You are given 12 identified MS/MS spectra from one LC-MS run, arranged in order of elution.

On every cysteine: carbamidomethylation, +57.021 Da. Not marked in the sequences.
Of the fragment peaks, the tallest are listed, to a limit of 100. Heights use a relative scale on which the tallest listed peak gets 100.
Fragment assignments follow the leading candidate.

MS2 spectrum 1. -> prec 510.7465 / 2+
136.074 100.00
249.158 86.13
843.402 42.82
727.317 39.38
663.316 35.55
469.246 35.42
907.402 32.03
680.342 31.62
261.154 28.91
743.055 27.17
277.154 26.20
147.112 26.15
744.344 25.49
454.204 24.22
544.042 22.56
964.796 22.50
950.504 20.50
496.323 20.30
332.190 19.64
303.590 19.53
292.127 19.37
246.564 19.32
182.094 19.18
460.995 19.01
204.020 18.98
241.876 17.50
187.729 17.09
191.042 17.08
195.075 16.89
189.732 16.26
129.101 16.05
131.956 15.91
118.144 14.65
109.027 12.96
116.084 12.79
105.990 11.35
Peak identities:
mz,ion
147.112,y1
261.154,y2
332.190,y3
469.246,y4
744.344,y6
907.402,y7
454.204,y7^2
277.154,b2
129.101,y1-H2O
680.342,y6-CH4SO
727.317,y6-NH3
843.402,y7-CH4SO
249.158,a2
292.127,internal-YQ
136.074,Y immonium
Top hit: IYQM(ox)HANK
ID confidence: 99%

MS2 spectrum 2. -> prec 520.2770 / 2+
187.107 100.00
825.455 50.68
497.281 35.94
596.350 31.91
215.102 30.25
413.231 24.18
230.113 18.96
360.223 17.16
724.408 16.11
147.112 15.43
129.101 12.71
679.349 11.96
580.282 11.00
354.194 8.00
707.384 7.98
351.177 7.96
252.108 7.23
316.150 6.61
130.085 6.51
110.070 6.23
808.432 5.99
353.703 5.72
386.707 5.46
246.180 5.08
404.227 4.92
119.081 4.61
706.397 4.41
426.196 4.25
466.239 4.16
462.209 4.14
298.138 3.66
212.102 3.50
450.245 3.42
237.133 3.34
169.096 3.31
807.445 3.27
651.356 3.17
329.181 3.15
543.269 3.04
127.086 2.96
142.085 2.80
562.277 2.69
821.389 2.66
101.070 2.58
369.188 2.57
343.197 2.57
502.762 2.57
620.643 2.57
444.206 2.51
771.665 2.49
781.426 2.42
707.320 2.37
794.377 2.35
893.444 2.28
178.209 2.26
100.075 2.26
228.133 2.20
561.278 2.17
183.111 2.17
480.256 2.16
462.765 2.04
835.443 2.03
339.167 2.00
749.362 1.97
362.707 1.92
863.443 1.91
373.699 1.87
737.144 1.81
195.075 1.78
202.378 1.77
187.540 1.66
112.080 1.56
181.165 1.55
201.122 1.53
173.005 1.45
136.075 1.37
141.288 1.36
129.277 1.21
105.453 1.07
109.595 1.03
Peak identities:
mz,ion
147.112,y1
246.180,y2
360.223,y3
497.281,y4
596.350,y5
724.408,y6
362.707,y6^2
825.455,y7
413.231,y7^2
462.765,y8^2
215.102,b2
316.150,b3
444.206,b4
794.377,b7
893.444,b8
129.101,y1-H2O
130.085,y1-NH3
343.197,y3-NH3
480.256,y4-NH3
707.384,y6-NH3
354.194,y6-NH3^2
807.445,y7-H2O
808.432,y7-NH3
404.227,y7-H2O^2
298.138,b3-H2O
426.196,b4-H2O
187.107,a2
183.111,internal-VT-H2O
201.122,internal-VT
212.102,internal-TQ-H2O
228.133,internal-QV
230.113,internal-TQ
237.133,internal-VH
252.108,internal-HN
329.181,internal-VTQ
351.177,internal-VHN
450.245,internal-VHNV
466.239,internal-TQVH
101.070,Q immonium
110.070,H immonium
Top hit: DVTQVHNVK
ID confidence: 99%

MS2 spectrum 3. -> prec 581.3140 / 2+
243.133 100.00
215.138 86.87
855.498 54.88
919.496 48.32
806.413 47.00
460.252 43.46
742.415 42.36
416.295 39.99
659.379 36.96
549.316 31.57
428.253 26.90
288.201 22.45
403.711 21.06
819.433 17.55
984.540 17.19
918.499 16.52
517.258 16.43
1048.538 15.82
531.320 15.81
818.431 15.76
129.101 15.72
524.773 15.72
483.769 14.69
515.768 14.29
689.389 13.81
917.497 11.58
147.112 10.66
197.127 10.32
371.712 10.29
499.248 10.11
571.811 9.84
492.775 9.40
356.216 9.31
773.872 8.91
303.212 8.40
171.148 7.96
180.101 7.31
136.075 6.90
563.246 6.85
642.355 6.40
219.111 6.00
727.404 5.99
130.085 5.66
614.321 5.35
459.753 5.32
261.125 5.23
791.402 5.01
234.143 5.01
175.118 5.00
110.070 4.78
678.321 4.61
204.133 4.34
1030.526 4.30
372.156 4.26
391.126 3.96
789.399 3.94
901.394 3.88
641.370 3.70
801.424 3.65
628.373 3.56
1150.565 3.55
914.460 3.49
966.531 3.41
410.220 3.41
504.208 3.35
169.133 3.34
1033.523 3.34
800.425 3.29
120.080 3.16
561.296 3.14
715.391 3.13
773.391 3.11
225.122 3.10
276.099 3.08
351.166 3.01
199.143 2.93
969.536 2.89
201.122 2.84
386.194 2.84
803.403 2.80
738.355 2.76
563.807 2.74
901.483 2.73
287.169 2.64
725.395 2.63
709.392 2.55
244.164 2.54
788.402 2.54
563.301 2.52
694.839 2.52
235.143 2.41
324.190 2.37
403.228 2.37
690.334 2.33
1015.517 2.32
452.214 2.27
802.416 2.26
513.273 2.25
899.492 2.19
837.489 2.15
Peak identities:
mz,ion
147.112,y1
303.212,y2
416.295,y3
531.320,y4
659.379,y5
806.413,y6
403.711,y6^2
919.496,y7
460.252,y7^2
1048.538,y8
524.773,y8^2
243.133,b2
356.216,b3
1015.517,b8
129.101,y1-H2O
130.085,y1-NH3
641.370,y5-H2O
642.355,y5-NH3
742.415,y6-CH4SO
788.402,y6-H2O
371.712,y6-CH4SO^2
855.498,y7-CH4SO
901.483,y7-H2O
428.253,y7-CH4SO^2
984.540,y8-CH4SO
1030.526,y8-H2O
492.775,y8-CH4SO^2
515.768,y8-H2O^2
225.122,b2-H2O
215.138,a2
549.316,precursor-CH4SO^2
261.125,internal-IM(ox)
276.099,internal-M(ox)Q
391.126,internal-M(ox)QD
504.208,internal-IM(ox)QD
513.273,internal-QDLR
Top hit: IEIM(ox)QDLRK
ID confidence: 99%

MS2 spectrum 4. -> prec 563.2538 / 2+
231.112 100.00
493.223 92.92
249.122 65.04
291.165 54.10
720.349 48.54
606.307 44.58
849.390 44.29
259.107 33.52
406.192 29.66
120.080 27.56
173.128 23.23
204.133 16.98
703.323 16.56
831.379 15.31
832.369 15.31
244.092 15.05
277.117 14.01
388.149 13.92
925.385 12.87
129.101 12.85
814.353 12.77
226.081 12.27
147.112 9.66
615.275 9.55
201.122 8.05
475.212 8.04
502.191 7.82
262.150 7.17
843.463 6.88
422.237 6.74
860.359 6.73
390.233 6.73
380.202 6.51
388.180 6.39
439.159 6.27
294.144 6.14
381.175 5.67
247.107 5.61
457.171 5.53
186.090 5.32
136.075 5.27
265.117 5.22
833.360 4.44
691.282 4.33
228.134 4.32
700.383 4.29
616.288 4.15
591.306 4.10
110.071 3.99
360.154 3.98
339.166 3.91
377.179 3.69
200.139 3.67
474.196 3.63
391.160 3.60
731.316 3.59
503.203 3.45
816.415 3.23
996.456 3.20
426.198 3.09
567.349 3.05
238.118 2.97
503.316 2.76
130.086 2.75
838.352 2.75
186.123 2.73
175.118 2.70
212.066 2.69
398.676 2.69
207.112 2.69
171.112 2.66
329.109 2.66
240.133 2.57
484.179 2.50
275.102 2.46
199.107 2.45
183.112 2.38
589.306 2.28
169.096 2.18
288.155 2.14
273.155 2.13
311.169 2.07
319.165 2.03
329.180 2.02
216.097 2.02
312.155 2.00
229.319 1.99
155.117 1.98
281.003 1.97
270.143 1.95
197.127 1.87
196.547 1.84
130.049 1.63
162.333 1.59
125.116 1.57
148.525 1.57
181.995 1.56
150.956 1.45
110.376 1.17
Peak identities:
mz,ion
147.112,y1
204.133,y2
291.165,y3
406.192,y4
493.223,y5
606.307,y6
720.349,y7
849.390,y8
996.456,y9
277.117,b2
129.101,y1-H2O
130.086,y1-NH3
186.123,y2-H2O
273.155,y3-H2O
388.180,y4-H2O
475.212,y5-H2O
703.323,y7-NH3
831.379,y8-H2O
832.369,y8-NH3
259.107,b2-H2O
388.149,b3-H2O
502.191,b4-H2O
615.275,b5-H2O
249.122,a2
173.128,internal-LS-CO
183.112,internal-LS-H2O
200.139,internal-NL-CO
201.122,internal-LS
216.097,internal-EN-CO
226.081,internal-EN-H2O
228.134,internal-NL
244.092,internal-EN
391.160,internal-FEN
120.080,F immonium
Top hit: EFENLSDSGK
ID confidence: 99%

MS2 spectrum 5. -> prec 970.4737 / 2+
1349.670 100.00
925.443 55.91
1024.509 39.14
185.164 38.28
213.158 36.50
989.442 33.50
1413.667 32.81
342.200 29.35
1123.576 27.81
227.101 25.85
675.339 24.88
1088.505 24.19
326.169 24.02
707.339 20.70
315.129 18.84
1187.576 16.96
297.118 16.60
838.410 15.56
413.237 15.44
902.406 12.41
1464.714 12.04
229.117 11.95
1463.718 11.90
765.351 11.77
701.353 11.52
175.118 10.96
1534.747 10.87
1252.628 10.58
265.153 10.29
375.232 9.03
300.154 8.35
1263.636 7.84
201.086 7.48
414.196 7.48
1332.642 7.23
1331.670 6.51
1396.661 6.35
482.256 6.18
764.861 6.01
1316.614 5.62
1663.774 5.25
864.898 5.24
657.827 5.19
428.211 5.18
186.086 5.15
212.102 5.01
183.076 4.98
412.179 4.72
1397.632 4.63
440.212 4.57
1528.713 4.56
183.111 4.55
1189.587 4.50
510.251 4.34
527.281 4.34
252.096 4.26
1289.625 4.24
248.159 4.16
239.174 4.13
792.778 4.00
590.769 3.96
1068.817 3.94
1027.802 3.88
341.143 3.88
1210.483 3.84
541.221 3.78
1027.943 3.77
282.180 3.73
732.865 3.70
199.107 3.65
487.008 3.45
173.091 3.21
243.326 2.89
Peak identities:
mz,ion
175.118,y1
375.232,y3
765.351,y6
902.406,y7
989.442,y8
1088.505,y9
1187.576,y10
1316.614,y11
1413.667,y12
707.339,y12^2
213.158,b2
342.200,b3
413.237,b4
527.281,b5
701.353,y6-CH4SO
838.410,y7-CH4SO
925.443,y8-CH4SO
1024.509,y9-CH4SO
1123.576,y10-CH4SO
1252.628,y11-CH4SO
1349.670,y12-CH4SO
675.339,y12-CH4SO^2
1463.718,y13-CH4SO
1534.747,y14-CH4SO
510.251,b5-NH3
185.164,a2
297.118,internal-EAN-H2O
300.154,internal-VEA
315.129,internal-EAN
326.169,internal-PEV
341.143,internal-NPE
412.179,internal-EANP
414.196,internal-VEAN
440.212,internal-NPEV
1464.714,y13-CH4SO 13C
Top hit: IVEANPEVVSHNM(ox)ETVR
ID confidence: 99%

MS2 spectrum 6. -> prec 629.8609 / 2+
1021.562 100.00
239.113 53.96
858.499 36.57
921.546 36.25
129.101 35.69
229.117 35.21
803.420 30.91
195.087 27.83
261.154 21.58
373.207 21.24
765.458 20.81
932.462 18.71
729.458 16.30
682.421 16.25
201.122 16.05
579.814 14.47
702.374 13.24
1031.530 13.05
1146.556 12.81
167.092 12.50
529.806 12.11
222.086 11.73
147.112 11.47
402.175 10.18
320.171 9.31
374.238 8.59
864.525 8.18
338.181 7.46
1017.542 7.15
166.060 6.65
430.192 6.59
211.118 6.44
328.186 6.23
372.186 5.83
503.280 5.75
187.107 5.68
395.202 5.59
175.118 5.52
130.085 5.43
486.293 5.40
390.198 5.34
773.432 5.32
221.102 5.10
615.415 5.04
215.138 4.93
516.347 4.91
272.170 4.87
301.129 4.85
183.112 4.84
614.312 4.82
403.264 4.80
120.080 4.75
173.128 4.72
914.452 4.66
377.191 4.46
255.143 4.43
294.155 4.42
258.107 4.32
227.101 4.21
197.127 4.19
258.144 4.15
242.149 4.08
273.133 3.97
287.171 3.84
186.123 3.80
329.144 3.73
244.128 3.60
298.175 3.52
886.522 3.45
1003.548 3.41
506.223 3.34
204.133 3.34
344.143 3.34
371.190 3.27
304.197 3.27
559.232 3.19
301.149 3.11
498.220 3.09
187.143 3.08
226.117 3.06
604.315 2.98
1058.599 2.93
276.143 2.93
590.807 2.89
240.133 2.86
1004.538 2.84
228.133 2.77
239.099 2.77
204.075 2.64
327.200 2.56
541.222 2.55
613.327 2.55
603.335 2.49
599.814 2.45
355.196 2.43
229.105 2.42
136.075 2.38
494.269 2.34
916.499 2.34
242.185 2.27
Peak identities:
mz,ion
147.112,y1
373.207,y3
486.293,y4
702.374,y6
803.420,y7
916.499,y8
1017.542,y9
242.185,b2
773.432,b7
886.522,b8
129.101,y1-H2O
130.085,y1-NH3
258.144,y2-H2O
355.196,y3-H2O
Top hit: KLTITTDIPEK
ID confidence: 90%

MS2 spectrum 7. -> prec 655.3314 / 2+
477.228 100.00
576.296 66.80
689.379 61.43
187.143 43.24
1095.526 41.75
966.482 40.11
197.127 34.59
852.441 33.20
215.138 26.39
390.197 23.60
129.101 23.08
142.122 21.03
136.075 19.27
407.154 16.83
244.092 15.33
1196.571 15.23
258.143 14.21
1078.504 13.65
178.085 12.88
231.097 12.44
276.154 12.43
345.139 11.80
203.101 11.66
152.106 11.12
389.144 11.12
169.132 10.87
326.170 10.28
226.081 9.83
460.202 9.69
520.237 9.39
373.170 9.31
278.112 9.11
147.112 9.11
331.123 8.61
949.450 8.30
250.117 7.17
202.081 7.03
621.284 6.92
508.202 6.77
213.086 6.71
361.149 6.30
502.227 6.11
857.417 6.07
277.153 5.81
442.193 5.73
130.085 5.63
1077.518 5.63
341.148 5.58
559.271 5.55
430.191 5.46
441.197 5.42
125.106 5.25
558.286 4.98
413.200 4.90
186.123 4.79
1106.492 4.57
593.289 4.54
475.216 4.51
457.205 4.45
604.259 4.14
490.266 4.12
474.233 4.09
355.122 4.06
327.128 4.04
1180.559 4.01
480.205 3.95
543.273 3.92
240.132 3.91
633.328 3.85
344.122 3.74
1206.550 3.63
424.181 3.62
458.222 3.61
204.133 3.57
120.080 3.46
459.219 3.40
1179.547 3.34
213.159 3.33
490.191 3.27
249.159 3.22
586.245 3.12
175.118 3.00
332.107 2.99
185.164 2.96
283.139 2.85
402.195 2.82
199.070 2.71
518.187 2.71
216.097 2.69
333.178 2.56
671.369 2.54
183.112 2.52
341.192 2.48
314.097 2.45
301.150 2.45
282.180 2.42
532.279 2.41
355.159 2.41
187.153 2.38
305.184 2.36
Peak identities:
mz,ion
147.112,y1
276.154,y2
390.197,y3
477.228,y4
576.296,y5
689.379,y6
852.441,y7
966.482,y8
1095.526,y9
1196.571,y10
215.138,b2
458.222,b4
621.284,b5
129.101,y1-H2O
130.085,y1-NH3
258.143,y2-H2O
373.170,y3-NH3
459.219,y4-H2O
460.202,y4-NH3
558.286,y5-H2O
559.271,y5-NH3
671.369,y6-H2O
949.450,y8-NH3
1077.518,y9-H2O
1078.504,y9-NH3
1179.547,y10-NH3
197.127,b2-H2O
326.170,b3-H2O
441.197,b4-NH3
604.259,b5-NH3
187.143,a2
593.289,a5
185.164,internal-LV-CO
202.081,internal-SN
203.101,internal-TE-CO
213.086,internal-TE-H2O
213.159,internal-LV
216.097,internal-EN-CO
226.081,internal-EN-H2O
231.097,internal-TE
244.092,internal-EN
249.159,internal-YL-CO
250.117,internal-NY-CO
277.153,internal-YL
278.112,internal-NY
283.139,internal-VSN-H2O
301.150,internal-VSN
327.128,internal-TEN-H2O
331.123,internal-SNE
345.139,internal-TEN
389.144,internal-ENY-H2O
407.154,internal-ENY
430.191,internal-VSNE
490.266,internal-NYLV
508.202,internal-TENY
520.237,internal-ENYL
136.075,Y immonium
1180.559,y10-NH3 13C
Top hit: LTENYLVSNEK
ID confidence: 99%

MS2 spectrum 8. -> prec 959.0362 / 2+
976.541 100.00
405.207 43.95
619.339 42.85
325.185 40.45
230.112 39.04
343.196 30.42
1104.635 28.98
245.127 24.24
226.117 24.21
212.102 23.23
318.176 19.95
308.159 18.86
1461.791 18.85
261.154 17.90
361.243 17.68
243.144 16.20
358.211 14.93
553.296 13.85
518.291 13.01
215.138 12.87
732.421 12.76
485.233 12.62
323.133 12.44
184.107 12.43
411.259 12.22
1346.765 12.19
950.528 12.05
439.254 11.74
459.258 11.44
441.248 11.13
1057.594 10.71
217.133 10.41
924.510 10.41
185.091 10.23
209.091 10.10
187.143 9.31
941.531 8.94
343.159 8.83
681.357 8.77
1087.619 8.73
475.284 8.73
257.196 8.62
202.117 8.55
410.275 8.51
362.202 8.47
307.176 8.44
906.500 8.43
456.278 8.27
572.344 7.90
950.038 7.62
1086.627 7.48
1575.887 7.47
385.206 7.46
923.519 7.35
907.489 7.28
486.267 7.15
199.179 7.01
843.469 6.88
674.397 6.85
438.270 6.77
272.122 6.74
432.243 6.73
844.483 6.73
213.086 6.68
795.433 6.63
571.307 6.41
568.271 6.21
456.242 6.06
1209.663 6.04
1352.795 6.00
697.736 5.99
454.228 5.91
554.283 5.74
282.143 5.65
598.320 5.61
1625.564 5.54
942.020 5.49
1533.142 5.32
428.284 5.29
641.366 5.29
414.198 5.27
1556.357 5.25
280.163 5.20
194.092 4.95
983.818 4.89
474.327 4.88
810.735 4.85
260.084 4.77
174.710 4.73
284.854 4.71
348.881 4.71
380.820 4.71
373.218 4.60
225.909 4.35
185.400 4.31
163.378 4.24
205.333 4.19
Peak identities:
mz,ion
261.154,y2
318.176,y3
405.207,y4
518.291,y5
619.339,y6
732.421,y7
976.541,y9
1104.635,y10
1346.765,y12
1461.791,y13
844.483,y15^2
230.112,b2
343.196,b3
456.278,b4
571.307,b5
941.531,b8
243.144,y2-H2O
1086.627,y10-H2O
1087.619,y10-NH3
212.102,b2-H2O
213.086,b2-NH3
325.185,b3-H2O
438.270,b4-H2O
439.254,b4-NH3
553.296,b5-H2O
554.283,b5-NH3
795.433,b7-H2O
923.519,b8-H2O
924.510,b8-NH3
641.366,b11-NH3^2
202.117,a2
428.284,a4
950.038,precursor-H2O^2
950.528,precursor-NH3^2
187.143,internal-TL-CO
215.138,internal-TL
217.133,internal-PF-CO
245.127,internal-PF
257.196,internal-KK
343.159,internal-IDN
358.211,internal-PFI
456.242,internal-LIDN
459.258,internal-PFIT
486.267,internal-DNKK
572.344,internal-PFITL
Top hit: QTLIDNKKPFITLSGNK
ID confidence: 99%

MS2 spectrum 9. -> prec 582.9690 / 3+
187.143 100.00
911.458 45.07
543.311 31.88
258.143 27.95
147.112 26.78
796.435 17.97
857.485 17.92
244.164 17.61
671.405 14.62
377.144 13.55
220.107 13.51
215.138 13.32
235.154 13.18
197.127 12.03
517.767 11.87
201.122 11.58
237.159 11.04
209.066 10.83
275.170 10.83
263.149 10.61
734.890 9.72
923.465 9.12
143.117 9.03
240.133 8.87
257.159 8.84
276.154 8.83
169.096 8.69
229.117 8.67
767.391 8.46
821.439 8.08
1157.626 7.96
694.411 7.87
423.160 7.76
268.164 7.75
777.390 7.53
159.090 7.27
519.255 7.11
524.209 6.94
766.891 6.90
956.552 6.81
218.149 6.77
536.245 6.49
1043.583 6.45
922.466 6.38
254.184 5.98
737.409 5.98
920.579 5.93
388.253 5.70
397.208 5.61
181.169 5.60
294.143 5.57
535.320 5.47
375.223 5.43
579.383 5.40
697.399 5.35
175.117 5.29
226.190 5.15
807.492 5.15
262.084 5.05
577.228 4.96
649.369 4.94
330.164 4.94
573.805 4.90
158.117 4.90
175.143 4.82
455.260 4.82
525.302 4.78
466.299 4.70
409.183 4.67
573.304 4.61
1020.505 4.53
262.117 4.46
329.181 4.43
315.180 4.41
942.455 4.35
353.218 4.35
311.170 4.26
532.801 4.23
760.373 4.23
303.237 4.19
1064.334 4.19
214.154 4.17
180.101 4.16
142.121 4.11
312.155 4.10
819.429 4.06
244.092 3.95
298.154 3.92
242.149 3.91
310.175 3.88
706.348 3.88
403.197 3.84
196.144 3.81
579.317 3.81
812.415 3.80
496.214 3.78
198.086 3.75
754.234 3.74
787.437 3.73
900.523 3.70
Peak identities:
mz,ion
147.112,y1
276.154,y2
375.223,y3
543.311,y5
671.405,y6
857.485,y7
956.552,y8
1043.583,y9
1157.626,y10
579.317,y10^2
766.891,y13^2
215.138,b2
330.164,b3
258.143,y2-H2O
525.302,y5-H2O
734.890,y13-CH4SO^2
197.127,b2-H2O
312.155,b3-H2O
187.143,a2
268.164,internal-PAV
397.208,internal-PAVE
159.090,W immonium
767.391,y13^2 13C
Top hit: TLDLM(ox)NSVWKPAVEK
ID confidence: 99%

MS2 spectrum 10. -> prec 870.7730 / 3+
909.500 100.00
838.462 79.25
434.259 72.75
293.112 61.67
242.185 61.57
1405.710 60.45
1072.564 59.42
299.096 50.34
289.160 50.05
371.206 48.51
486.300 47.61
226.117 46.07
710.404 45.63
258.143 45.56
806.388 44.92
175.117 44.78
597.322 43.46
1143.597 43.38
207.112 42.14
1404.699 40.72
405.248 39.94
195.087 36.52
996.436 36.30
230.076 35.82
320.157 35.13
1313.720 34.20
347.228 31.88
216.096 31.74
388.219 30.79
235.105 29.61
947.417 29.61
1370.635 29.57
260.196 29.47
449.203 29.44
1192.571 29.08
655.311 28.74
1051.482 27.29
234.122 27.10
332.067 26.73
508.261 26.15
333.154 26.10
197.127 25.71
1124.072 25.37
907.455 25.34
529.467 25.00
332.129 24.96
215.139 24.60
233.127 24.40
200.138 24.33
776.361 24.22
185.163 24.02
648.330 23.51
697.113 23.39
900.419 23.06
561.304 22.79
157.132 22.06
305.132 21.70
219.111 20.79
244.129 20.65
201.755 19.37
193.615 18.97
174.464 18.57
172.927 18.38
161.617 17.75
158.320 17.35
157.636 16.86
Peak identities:
mz,ion
260.196,y2
347.228,y3
434.259,y4
597.322,y5
710.404,y6
838.462,y8
909.500,y9
1072.564,y10
1143.597,y11
1404.699,y13
242.185,b2
405.248,b3
388.219,b3-NH3
776.361,b6-H2O
332.129,internal-MEA
333.154,internal-NFA
1405.710,y13 13C
Top hit: LKYEMEANKVNFAYAGALYSSIK
ID confidence: 99%

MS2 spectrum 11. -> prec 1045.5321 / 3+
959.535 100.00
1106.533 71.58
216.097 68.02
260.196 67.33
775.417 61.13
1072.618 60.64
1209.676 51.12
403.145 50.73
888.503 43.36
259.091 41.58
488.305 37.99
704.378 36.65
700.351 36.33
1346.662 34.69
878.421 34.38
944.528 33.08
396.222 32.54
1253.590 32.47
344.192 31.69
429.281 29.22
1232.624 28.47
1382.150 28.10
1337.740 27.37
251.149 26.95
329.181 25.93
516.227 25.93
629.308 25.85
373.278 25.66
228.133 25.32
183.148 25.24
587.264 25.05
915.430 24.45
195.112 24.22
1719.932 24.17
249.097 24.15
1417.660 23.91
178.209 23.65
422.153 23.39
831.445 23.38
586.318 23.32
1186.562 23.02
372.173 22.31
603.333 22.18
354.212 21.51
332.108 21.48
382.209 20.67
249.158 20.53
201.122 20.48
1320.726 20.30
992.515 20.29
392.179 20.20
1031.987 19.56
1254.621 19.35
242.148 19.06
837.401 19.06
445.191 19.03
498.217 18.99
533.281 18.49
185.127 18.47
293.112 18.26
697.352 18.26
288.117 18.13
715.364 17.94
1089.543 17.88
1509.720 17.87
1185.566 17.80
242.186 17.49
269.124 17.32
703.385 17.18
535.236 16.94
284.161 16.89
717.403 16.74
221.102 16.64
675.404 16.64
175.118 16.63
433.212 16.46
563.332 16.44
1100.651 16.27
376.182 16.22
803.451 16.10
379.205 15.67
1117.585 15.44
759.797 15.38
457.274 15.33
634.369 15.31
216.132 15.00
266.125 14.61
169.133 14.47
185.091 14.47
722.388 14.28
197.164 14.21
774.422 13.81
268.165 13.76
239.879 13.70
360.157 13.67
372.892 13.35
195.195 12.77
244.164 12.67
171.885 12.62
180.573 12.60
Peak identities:
mz,ion
260.196,y2
373.278,y3
488.305,y4
603.333,y5
704.378,y6
775.417,y7
888.503,y8
959.535,y9
1072.618,y10
1209.676,y11
1337.740,y12
216.132,b2
344.192,b3
457.274,b4
586.318,b5
715.364,b6
878.421,b7
1106.533,b9
1253.590,b10
1031.987,b18^2
242.186,y2-H2O
379.205,y7-H2O^2
717.403,y13-NH3^2
697.352,b6-H2O
429.281,a4
268.165,internal-PGI
269.124,internal-GGPG
288.117,internal-ATD
329.181,internal-SQI
332.108,internal-TDD
372.173,internal-IEE
376.182,internal-LDF
392.179,internal-YLD
396.222,internal-PGIQ
403.145,internal-ATDD
422.153,internal-EEY
445.191,internal-TDDI
533.281,internal-PGIQH
535.236,internal-IEEY
Top hit: KSQIEEYLDFYGGPGIQHIAIATDDIIK
ID confidence: 99%

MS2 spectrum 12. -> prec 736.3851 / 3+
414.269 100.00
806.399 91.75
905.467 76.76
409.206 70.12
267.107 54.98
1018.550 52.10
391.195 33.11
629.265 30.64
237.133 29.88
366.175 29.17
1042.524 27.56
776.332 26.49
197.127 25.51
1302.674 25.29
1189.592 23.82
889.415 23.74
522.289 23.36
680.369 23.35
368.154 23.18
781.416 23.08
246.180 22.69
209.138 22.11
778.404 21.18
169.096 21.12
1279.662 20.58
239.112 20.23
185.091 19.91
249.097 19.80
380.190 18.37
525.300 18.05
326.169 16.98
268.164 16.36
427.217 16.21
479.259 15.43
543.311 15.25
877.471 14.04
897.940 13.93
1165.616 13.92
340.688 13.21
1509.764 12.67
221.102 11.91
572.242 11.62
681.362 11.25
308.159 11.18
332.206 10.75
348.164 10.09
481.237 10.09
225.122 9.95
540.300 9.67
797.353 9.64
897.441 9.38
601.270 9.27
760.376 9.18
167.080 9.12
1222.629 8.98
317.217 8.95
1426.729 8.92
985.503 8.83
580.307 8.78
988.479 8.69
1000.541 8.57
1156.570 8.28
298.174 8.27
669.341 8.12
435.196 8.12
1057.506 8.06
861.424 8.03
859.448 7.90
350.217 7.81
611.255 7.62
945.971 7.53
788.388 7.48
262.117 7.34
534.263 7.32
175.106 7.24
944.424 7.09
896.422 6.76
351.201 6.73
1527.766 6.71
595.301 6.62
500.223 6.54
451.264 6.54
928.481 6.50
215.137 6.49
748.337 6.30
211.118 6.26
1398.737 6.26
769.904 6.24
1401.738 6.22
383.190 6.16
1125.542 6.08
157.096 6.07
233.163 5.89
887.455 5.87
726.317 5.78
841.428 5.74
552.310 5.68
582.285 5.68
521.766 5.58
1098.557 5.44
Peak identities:
mz,ion
246.180,y2
317.217,y3
414.269,y4
543.311,y5
680.369,y6
340.688,y6^2
781.416,y7
928.481,y8
985.503,y9
1042.524,y10
521.766,y10^2
1189.592,y11
595.301,y11^2
1302.674,y12
1401.738,y13
769.904,y14^2
225.122,b2
326.169,b3
427.217,b4
540.300,b5
669.341,b6
806.399,b7
905.467,b8
1018.550,b9
1165.616,b10
1222.629,b11
1279.662,b12
1426.729,b13
1527.766,b14
897.441,b16^2
945.971,b17^2
525.300,y5-H2O
308.159,b3-H2O
409.206,b4-H2O
522.289,b5-H2O
788.388,b7-H2O
887.455,b8-H2O
1000.541,b9-H2O
1509.764,b14-H2O
197.127,a2
298.174,a3
778.404,a7
877.471,a8
1398.737,a13
169.096,internal-PA
209.138,internal-HV-CO
211.118,internal-TH-CO
215.137,internal-LT
221.102,internal-TH-H2O
237.133,internal-HV
239.112,internal-TH
249.097,internal-EH-H2O
262.117,internal-FGG
267.107,internal-EH
268.164,internal-PAV
348.164,internal-EHV-H2O
350.217,internal-HVL
366.175,internal-EHV
368.154,internal-THE
380.190,internal-LEH
435.196,internal-HEPA
479.259,internal-LEHV
481.237,internal-TLEH
897.940,b16^2 13C
Top hit: (pyro)-QLTTLEHVLFGGFTHEPAVK
ID confidence: 99%

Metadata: Sample source (organism): Flavobacterium johnsoniae UW101. The study characterises the O-glycoproteome of the gliding Bacteroidota bacterium Flavobacterium johnsoniae, identifying glycosylation sites and the major glycan structure. Cells were fractionated into membrane (cell envelope), soluble and culture fluid fractions. Each fraction was separated by SDS-PAGE into 12 bands and analysed. Experimental condition: strain: UW101; material: soluble fraction; extract: SDS-PAGE gel bands, trypsin digest. The proteins underwent trypsin digestion. Mass spectrometer used: Orbitrap Fusion Lumos.